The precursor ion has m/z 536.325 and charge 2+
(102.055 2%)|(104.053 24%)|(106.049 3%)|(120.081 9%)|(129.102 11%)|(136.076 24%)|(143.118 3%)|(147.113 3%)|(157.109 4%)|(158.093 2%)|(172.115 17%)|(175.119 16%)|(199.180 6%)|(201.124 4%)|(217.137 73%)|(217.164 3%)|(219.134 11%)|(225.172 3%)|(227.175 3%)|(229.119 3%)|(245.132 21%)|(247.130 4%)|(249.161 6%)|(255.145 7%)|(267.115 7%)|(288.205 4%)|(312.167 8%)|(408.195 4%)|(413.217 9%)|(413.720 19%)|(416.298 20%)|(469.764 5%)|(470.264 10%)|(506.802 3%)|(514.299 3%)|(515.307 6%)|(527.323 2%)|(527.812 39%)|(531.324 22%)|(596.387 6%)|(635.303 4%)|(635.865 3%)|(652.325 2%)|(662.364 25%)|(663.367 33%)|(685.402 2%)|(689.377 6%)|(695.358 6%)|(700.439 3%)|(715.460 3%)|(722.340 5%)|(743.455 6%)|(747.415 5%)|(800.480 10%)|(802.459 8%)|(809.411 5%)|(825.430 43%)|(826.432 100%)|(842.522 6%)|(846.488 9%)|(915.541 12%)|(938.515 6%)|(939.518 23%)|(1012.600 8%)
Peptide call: RLIAAAFGPR
ID confidence: 50%
Other contenders: RLLAAAFGPR (50%)
Fragment annotation under the best match:
y1 175.119
y7 689.377
y8 802.459
y9 915.541
b6 596.387
b7 743.455
b8 800.480
y1-H2O 157.109
y1-NH3 158.093
y2-NH3 255.145
y3-NH3 312.167
a7 715.460
precursor-H2O++ 527.323
precursor-NH3++ 527.812
Imm-F 120.081
Likely interfering peptide: MLYMDKIR (2+), giving b2 245.132, y2 288.205, b3 408.195, y3 416.298, y4 531.324, y5 662.364, y6 825.430, y7 938.515

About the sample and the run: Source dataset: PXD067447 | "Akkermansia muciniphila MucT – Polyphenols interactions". The sample comes from Akkermansia muciniphila ATCC BAA-835. The sample: strain: MucT (ATCC BAA-835); material: cells; medium: basal medium; treatment: vehicle control; time: 21 h. Digestion was done with trypsin. Tandem mass spectra were obtained on Orbitrap Exploris 480 by means of HCD fragmentation.